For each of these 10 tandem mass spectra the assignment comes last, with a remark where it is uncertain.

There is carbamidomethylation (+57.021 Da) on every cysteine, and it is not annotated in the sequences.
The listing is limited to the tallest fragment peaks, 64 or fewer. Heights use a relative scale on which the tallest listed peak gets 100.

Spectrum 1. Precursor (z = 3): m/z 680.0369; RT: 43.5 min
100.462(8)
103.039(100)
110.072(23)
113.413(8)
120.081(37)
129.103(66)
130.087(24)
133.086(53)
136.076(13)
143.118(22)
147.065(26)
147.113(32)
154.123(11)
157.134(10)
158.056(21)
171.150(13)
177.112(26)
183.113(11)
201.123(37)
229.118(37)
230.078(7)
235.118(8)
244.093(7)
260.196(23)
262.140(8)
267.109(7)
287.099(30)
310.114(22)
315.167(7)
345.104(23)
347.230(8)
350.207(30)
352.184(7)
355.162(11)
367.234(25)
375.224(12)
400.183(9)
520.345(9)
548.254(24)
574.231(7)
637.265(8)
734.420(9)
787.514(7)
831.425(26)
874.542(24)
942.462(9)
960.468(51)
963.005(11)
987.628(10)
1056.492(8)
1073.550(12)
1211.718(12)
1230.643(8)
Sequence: IDGGDIGQASHLSGPIFILK
Estimated probability: 99%
PTMs: none; Elemental formula: C92H148N24O28; Error: -0.3 ppm; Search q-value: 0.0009; Source protein: Transmembrane protein 62 (Tmem62, Q8BXJ9); Order taken from the database: G3-I6, G7-A9, S10-H11, G14-I16, F17-I18
Assigned peaks: Imm-H = 110.072, Imm-F = 120.081, y1-H2O = 129.103, y1-NH3 = 130.087, y1 = 147.113, a2 = 201.123, b2 = 229.118, int DGG = 230.078, y2 = 260.196, int DGGD = 345.104, y4 = 520.345, y14^2 = 734.420, y7 = 787.514, y8 = 874.542, y19^2 = 963.005, y9 = 987.628, y11 = 1211.718

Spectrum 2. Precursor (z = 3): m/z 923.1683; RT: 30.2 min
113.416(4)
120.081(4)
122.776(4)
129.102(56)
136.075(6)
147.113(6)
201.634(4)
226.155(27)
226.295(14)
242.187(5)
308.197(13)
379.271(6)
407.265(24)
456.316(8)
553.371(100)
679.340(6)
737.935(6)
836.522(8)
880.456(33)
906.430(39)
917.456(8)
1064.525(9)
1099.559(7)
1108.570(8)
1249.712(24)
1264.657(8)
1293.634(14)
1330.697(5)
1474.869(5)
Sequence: KLSSAEETAFQTPKPSQTPSVPPLVK
Estimated probability: 90%
PTMs: none; Elemental formula: C124H203N31O40; Error: +1.0 ppm; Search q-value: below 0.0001; Source protein: Nucleoporin NDC1 (Ndc1, Q8VCB1); Order taken from the database: K1-L2, S3-A9, Q11-T12, P13-K14, P15-T18, P19-V21, P23-V25
Assigned peaks: Imm-F = 120.081, y1-H2O = 129.102, y1 = 147.113, int PK = 226.155, b2 = 242.187, int PPL = 308.197, int VPPL = 407.265, y4 = 456.316, y5 = 553.371, y14^2 = 737.935, y8 = 836.522, b9 = 917.456, b10 = 1064.525, b21-NH3^2 = 1099.559, y12 = 1249.712, b12 = 1293.634, y14 = 1474.869

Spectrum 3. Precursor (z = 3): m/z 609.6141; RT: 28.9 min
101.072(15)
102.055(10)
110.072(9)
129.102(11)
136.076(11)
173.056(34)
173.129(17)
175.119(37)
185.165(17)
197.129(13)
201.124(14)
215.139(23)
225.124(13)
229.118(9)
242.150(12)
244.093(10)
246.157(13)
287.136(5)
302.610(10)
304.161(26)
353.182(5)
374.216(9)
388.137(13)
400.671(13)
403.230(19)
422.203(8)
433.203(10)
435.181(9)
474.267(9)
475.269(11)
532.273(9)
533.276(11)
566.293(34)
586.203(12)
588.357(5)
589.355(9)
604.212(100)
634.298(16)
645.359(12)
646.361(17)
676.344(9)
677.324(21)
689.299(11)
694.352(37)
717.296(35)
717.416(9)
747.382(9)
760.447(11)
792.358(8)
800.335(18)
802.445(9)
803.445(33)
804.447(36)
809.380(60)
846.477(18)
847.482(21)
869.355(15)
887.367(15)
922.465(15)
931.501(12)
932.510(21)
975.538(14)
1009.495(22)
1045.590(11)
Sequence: TTGVDAGSEM(ox)GSTDILEK
Estimated probability: 60%
Assigned peaks: Imm-E = 102.055, y1-H2O = 129.102, y13^2 = 677.324, b8 = 689.299, b9-H2O = 800.335, y9 = 1009.495

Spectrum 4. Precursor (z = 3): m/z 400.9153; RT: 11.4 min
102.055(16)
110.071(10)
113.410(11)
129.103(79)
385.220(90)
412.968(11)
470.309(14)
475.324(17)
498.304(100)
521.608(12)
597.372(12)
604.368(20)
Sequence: RVELVESLKK
Estimated probability: 90%
PTMs: none; Elemental formula: C53H97N15O16; Error: +0.2 ppm; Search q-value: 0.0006; Source protein: Lipid droplet-regulating VLDL assembly factor AUP1 (Aup1, P70295); Order taken from the database: R1-E3, S7-K10
Assigned peaks: Imm-E = 102.055, y1-H2O = 129.103, b3 = 385.220, a4 = 470.309, y4 = 475.324, b4 = 498.304, b5 = 597.372, y5 = 604.368

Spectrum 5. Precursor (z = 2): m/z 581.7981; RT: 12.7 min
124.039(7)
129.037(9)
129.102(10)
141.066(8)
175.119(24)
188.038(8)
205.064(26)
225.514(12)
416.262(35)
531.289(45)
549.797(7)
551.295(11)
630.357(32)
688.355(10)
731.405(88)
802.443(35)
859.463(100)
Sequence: VGM(ox)GATVDIQR
Estimated probability: 99%
PTMs: oxidation on M3; Elemental formula: C47H83N15O17S; Error: +0.4 ppm; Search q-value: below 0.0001; Source protein: Ubiquitin-associated domain-containing protein 2 (Ubac2, Q8R1K1); Order taken from the database: V1-M3, I9-Q10
Assigned peaks: a2 = 129.102, y1 = 175.119, int GM(ox) = 205.064, y3 = 416.262, y4 = 531.289, prec-CH4SO^2 = 549.797, y5 = 630.357, y6 = 731.405, y7 = 802.443, y8 = 859.463

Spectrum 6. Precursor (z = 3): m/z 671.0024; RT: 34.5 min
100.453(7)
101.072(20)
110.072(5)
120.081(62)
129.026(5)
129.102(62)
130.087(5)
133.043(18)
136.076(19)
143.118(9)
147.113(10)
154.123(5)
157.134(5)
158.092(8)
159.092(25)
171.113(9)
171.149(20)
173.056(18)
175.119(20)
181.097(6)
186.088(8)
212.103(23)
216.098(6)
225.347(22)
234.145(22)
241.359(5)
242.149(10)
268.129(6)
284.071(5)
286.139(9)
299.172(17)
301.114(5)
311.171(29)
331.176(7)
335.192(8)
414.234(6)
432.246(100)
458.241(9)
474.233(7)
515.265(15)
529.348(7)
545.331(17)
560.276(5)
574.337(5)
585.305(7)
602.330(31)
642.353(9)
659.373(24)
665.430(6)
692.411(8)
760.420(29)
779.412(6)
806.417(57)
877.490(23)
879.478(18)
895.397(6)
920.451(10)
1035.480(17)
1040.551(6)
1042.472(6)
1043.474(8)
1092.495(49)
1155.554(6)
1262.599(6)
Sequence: KYPNVFGIGDCTNLPTSK
Estimated probability: 99%
PTMs: only the fixed ones; Elemental formula: C89H139N23O28S; Error: -1.3 ppm; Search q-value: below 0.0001; Source protein: Sulfide:quinone oxidoreductase, mitochondrial (Sqor, Q9R112); Order taken from the database: K1-V5
Assigned peaks: Imm-F = 120.081, y1-H2O = 129.102, y1-NH3 = 130.087, Imm-C(cam) = 133.043, Imm-Y = 136.076, int GI-CO = 143.118, y1 = 147.113, int GI = 171.113, int GD = 173.056, int PN = 212.103, int TN = 216.098, y2 = 234.145, int IGD = 286.139, int PNV = 311.171, y3 = 335.192, y4-H2O = 414.234, y4 = 432.246, int PNVF = 458.241, int YPNV = 474.233, int PNVFG = 515.265, y5 = 545.331, a5 = 574.337, b5-NH3 = 585.305, b5 = 602.330, y6 = 659.373, y7 = 760.420, b7 = 806.417, y8 = 920.451, y9 = 1035.480, y10 = 1092.495, y12 = 1262.599

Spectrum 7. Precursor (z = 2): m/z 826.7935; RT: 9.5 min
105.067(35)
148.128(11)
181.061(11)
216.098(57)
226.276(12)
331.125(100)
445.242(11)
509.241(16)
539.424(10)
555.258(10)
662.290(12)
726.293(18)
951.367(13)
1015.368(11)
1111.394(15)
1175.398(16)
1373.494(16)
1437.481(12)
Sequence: SQDFCCEGCGSAM(ox)K
Estimated probability: 90%
PTMs: oxidation on M13; Elemental formula: C62H97N19O26S4; Error: -0.6 ppm; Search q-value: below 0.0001; Source protein: Ubiquitin-conjugating enzyme E2 J1 (Ube2j1, Q9JJZ4); Order taken from the database: S1-Q2, C6-E7, G8-C9, G10-K14
Assigned peaks: b2 = 216.098, b3 = 331.125, y5-CH4SO = 445.242, y5 = 509.241, y7-CH4SO = 662.290, y7 = 726.293, y9-CH4SO = 951.367, y9 = 1015.368, y10-CH4SO = 1111.394, y10 = 1175.398, y12-CH4SO = 1373.494, y12 = 1437.481

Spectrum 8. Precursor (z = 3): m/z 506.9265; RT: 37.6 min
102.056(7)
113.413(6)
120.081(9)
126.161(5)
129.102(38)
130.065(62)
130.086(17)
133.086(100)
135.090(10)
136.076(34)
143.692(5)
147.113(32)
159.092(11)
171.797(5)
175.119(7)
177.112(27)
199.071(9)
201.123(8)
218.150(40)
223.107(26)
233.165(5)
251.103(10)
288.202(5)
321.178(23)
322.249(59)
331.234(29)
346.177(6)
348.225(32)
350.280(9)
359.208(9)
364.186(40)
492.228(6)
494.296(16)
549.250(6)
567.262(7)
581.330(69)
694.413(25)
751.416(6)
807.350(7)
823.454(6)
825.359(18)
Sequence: KFM(ox)WSEISYLAK
Estimated probability: 99%
PTMs: oxidation on M3; Elemental formula: C72H107N15O19S; Error: -0.8 ppm; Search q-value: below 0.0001; Source protein: Alpha-mannosidase 2 (Man2a1, P27046); Order taken from the database: K1-S5
Assigned peaks: Imm-E = 102.056, Imm-F = 120.081, y1-H2O = 129.102, y1-NH3 = 130.086, Imm-Y = 136.076, y1 = 147.113, Imm-W = 159.092, y2-NH3 = 201.123, y2 = 218.150, y3 = 331.234, int ISY-H2O = 346.177, b3-CH4SO = 359.208, int ISY = 364.186, y4 = 494.296, y5 = 581.330, y6 = 694.413, b6-H2O = 807.350, y7 = 823.454, b6 = 825.359

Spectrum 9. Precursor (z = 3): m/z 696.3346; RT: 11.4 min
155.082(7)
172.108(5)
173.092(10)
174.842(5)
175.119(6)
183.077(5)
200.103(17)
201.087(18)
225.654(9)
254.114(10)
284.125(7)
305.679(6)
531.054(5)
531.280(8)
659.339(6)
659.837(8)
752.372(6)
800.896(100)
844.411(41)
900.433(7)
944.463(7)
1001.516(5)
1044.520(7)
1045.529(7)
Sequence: EAAQSPGEQQPSSAGRPSFR
Estimated probability: 90%
PTMs: none; Elemental formula: C86H135N29O32; Error: -0.4 ppm; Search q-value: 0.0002; Source protein: Cyclic AMP-dependent transcription factor ATF-6 beta (Atf6b, O35451); Order taken from the database: E1-A2, A3-Q4, G7-E8, P11-F19
Assigned peaks: int PG = 155.082, int AQ-CO = 172.108, a2 = 173.092, y1 = 175.119, b2-H2O = 183.077, int AQ = 200.103, b2 = 201.087, b3-H2O = 254.114, int PGE = 284.125, y10^2 = 531.280, y12^2 = 659.339, y12^2 iso1 = 659.837, y14^2 = 752.372, y15^2 = 800.896, y16^2 = 844.411, y10-NH3 = 1044.520, y10-NH3 iso1 = 1045.529

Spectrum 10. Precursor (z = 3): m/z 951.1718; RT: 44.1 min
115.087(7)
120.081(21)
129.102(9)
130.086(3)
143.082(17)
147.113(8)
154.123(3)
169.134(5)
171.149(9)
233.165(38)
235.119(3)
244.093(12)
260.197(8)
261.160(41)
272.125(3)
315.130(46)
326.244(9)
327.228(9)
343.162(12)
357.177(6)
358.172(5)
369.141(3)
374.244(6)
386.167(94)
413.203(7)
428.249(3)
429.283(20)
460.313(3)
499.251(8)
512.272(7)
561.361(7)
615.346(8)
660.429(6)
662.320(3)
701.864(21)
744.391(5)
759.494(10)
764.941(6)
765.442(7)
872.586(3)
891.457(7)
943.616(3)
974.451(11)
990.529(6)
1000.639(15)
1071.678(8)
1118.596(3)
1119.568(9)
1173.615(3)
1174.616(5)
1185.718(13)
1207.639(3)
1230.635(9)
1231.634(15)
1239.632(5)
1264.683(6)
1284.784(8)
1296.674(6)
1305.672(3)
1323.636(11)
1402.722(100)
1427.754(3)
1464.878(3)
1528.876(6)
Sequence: LFLNEDDKPHNPM(ox)VNAGAIVVTSLIK
Estimated probability: 99%
PTMs: oxidation on M13; Elemental formula: C127H207N33O39S; Error: -0.5 ppm; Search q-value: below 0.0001; Source protein: Glutaminase kidney isoform, mitochondrial (Gls, D3Z7P3); Order taken from the database: L1-F2, N4-N11, P12-M13, S23-L24
Assigned peaks: Imm-F = 120.081, y1-H2O = 129.102, y1-NH3 = 130.086, y1 = 147.113, a2 = 233.165, y2 = 260.197, b2 = 261.160, int LNE = 357.177, b3 = 374.244, y4 = 460.313, y5 = 561.361, y6 = 660.429, b11^2 = 662.320, y7 = 759.494, y15^2 = 764.941, y15^2 iso1 = 765.442, y8 = 872.586, y9 = 943.616, y10 = 1000.639, y11 = 1071.678, y22-H2O^2 = 1173.615, y12 = 1185.718, y23-CH4SO^2 = 1207.639, y23-H2O^2 = 1230.635, y23^2 = 1239.632, y13 = 1284.784, b11 = 1323.636, y15-CH4SO = 1464.878, y15 = 1528.876

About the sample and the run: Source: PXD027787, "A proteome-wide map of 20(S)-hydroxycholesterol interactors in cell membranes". Sample: Mus musculus. A biotinylated, photoreactive chemoproteomics probe mimicking the osteogenic oxysterol 20(S)-hydroxycholesterol was used to map its protein interactors in membranes of living mouse fibroblasts. Probe pulldowns with competition by 20(S)-hydroxycholesterol and related sterols were quantified by TMT multiplexing or label-free analysis. Cleaved with trypsin. Peptide fragmentation: HCD.